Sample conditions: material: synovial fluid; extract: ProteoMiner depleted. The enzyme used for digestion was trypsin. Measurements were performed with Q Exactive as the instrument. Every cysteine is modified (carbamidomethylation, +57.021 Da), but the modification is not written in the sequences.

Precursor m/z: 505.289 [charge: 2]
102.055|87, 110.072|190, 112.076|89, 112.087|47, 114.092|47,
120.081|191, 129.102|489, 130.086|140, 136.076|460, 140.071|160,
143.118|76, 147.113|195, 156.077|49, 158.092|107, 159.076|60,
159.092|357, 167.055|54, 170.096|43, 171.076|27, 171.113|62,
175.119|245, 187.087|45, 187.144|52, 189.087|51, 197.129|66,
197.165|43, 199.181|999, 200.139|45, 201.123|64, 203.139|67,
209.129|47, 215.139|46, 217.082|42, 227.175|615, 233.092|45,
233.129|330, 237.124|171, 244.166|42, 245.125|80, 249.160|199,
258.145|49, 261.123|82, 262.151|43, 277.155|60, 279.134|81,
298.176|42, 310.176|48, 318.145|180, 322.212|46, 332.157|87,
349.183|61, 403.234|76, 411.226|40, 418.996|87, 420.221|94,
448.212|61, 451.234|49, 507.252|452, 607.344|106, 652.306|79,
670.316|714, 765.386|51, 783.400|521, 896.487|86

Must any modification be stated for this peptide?
None.

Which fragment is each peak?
{"y1 +R": 175.119, "y2 +S": 262.151, "y3 +S": 349.183, "y4 +A": 420.221, "y5 +S": 507.252, "y6 +Y": 670.316, "y7 +I": 783.400, "y8 +L": 896.487, "b2 +LL": 227.175, "y1-NH3": 158.092, "y2-NH3": 245.125, "y3-NH3": 332.157, "y6-H2O": 652.306, "y7-H2O": 765.386, "a2": 199.181, "internal SA": 159.076, "internal IY-CO": 249.160, "internal IY": 277.155, "Imm-R-NH3": 112.087, "Imm-Y": 136.076}

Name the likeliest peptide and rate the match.
LLIYSASSR - 99%

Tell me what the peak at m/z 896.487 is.
mz=896.487; ion=y8; description=the last 8 residues (LIYSASSR), charge 1+

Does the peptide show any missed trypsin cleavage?
None.